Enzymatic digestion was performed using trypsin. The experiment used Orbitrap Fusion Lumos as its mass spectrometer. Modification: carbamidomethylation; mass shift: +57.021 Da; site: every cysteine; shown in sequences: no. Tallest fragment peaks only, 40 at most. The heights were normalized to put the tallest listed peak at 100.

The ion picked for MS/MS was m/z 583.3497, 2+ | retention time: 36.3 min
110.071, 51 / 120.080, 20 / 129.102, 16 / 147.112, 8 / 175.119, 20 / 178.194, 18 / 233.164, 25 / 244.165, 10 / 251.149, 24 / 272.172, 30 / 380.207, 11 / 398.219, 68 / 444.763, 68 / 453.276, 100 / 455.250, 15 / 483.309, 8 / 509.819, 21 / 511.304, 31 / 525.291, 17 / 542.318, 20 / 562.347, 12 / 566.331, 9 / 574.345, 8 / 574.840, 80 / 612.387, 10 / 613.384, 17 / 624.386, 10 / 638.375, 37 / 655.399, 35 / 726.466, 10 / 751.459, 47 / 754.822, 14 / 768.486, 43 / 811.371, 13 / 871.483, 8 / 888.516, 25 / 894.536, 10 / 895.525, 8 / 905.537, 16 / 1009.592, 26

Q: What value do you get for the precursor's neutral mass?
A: Neutral mass = 2 × (m/z − 1.00728) = 1164.685 Da.

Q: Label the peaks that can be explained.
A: 175.12 (y_1 +R), 272.17 (y_2 +P), 542.32 (y_4 +NR), 655.40 (y_5 +L), 768.49 (y_6 +L), 905.54 (y_7 +H), 453.28 (y_7++), 509.82 (y_8++ +L), 398.22 (b_3 +FLH), 511.30 (b_4 +L), 624.39 (b_5 +L), 894.54 (b_7 +NR), 525.29 (y_4-NH3), 638.38 (y_5-NH3), 751.46 (y_6-NH3), 888.52 (y_7-NH3), 444.76 (y_7-NH3++), 380.21 (b_3-H2O), 233.16 (a_2), 483.31 (a_4), 574.35 (parent-H2O++), 574.84 (parent-NH3++), 251.15 (int. LH), 110.07 (immonium H), 120.08 (immonium F)

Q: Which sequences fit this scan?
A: {"FLHLLNRPR": 0.99}

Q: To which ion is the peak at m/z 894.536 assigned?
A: The ion observed at m/z 894.536 is b_7. It represents the first 7 residues (FLHLLNR), charge 1+.

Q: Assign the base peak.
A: You are looking at y_7++ at m/z 453.276, which corresponds to the last 7 residues (HLLNRPR), charge 2+.

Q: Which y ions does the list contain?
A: y1, y2, y4, y5, y6, y7 and y8.

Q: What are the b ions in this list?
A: b3, b4, b5 and b7.